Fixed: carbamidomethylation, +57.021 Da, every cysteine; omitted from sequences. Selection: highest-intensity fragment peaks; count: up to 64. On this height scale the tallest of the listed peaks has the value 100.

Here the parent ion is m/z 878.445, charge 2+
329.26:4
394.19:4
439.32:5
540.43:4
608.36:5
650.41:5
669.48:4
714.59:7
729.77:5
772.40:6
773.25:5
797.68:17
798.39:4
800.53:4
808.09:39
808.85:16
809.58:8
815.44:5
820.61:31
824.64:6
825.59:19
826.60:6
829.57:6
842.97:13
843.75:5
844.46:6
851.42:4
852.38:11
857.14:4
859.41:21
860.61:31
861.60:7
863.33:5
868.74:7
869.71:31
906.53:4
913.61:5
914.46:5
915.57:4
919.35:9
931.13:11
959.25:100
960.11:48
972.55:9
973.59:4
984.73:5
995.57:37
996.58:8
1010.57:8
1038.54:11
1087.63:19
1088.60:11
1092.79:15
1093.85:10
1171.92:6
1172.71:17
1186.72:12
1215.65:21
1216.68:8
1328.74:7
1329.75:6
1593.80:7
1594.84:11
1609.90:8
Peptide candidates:
1. VGGDVLKDTVTMTYEK - 0.99
Formula: C76H126N18O27S
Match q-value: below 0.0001
Observed mass: 1754.875 Da
Order not fixed by the main ion series: V1-G2, G3-D4, T9-V10, T11-M12, Y14-E15
Peaks accounted for:
439.32 → y3
540.43 → y4
772.40 → y6
972.55 → y8
1087.63 → y9
1215.65 → y10
608.36 → y10²⁺
1328.74 → y11
714.59 → y12²⁺
800.53 → y14²⁺
329.26 → b4
669.48 → b7
984.73 → b10
1609.90 → b15
869.71 → prec-H2O²⁺
973.59 → y8 iso1
1088.60 → y9 iso1
1329.75 → y11 iso1

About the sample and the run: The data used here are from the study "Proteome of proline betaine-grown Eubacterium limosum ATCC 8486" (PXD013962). Organism of origin: Eubacterium limosum. Sample conditions: strain: ATCC 8486; material: cells; medium: defined medium with 50 mM proline betaine; treatment: growth substrate proline betaine. Digestion was done with trypsin. Note that the instrument was Orbitrap Fusion. The fragment scans are low resolution (about ±0.5 m/z).